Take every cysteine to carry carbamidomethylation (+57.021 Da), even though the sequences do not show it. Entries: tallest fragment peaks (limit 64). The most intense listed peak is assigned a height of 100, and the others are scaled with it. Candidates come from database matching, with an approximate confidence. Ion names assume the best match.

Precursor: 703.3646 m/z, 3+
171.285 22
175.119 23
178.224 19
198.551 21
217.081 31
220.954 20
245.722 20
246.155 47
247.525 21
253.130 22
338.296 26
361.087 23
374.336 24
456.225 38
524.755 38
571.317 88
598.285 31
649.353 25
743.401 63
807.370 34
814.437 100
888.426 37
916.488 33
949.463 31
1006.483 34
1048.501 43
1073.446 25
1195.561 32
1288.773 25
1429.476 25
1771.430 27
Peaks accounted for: 175.12 [y(1) +R]; 246.16 [y(2) +A]; 571.32 [y(5) +PID]; 743.40 [y(7) +TA]; 814.44 [y(8) +A]; 1048.50 [b(10)]; 524.76 [b(10)^2+]; 1195.56 [b(11) +F]; 598.29 [b(11)^2+]; 217.08 [int(ES)]
Matches:
  INHESPELAGFVATAPIDAR [90%]
Molecular formula: C93H146N26O30
Calculated monoisotopic mass: 2107.0698 Da

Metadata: The biological material was derived from Mycolicibacterium smegmatis. The enzyme used for digestion was trypsin. Mass spectrometer: Orbitrap Fusion Lumos. Fragmentation method: HCD.